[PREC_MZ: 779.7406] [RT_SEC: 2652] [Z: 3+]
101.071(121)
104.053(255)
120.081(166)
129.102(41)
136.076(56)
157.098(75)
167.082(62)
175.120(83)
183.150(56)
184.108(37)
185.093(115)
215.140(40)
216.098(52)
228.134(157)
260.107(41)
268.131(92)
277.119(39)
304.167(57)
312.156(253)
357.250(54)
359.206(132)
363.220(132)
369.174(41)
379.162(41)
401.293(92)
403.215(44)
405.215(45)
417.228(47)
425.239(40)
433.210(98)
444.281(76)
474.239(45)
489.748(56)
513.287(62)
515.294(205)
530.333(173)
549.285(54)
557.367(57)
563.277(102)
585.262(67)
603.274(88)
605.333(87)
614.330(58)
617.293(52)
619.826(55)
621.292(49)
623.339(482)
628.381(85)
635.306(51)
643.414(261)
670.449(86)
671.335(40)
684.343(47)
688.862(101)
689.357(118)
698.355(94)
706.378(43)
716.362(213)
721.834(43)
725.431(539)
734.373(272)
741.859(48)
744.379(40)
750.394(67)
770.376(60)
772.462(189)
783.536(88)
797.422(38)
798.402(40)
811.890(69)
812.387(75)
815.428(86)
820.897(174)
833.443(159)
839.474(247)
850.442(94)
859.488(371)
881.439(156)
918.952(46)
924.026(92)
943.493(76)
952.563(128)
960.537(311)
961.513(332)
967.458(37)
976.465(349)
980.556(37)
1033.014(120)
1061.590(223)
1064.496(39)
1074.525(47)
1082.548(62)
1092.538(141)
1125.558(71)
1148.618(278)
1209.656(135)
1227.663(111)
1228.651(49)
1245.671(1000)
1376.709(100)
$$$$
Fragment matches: y1 +R 175.120; y3 +LL 401.293; y4 +E 530.333; y5 +I 643.414; y6 +E 772.462; y7 +S 859.488; y8 +T 960.537; y9 +T 1061.590; y10 +S 1148.618; y11 +P 1245.671; y11++ 623.339; y12 +M 1376.709; y12++ 688.862; b2 +VG 157.098; b3 +F 304.167; b4 +E 433.210; b6 +ST 621.292; b7 +L 734.373; b8 +V 833.443; b9 +Q 961.513; b10 +M 1092.538; y11-H2O 1227.663; y11-NH3 1228.651; y11-H2O++ 614.330; y13-NH3++ 744.379; y15-NH3++ 850.442; y19-NH3++ 1082.548; b6-H2O 603.274; b7-H2O 716.362; b8-H2O 815.428; b9-H2O 943.493; b10-H2O 1074.525; a2 129.102; a4 405.215; a7 706.378; int(PS-H2O) 167.082; int(PS) 185.093; int(TL) 215.140; int(VQ) 228.134; int(QM) 260.107; int(FE) 277.119; Q immonium 101.071; M immonium 104.053; F immonium 120.081
Suggested sequence: VGFESTLVQMPSTTSEIELLR [high]
Formula: C102H169N25O35S
Mass error: +2.8 ppm
Cleavages seen: 17 of 20
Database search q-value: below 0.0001
Further peaks fit a co-eluting peptide: IVRHEDMPFLEDGTPVDIVLNPLGVPSR (4+), giving y3 359.206; y5 515.294; y6 628.381; y7 725.431; b6 750.394; y8 839.474; b7 881.439; y9 952.563; b9 1125.558

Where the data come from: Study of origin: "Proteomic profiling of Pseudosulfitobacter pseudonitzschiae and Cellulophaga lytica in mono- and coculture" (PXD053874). Organisms in this study: Cellulophaga lytica and Pseudosulfitobacter pseudonitzschiae. Sample details: material: cells from agar colonies; medium: RMAR agar (1.2% agar). Digestion protease: trypsin. How were the spectra acquired? On Orbitrap Exploris 480, using HCD.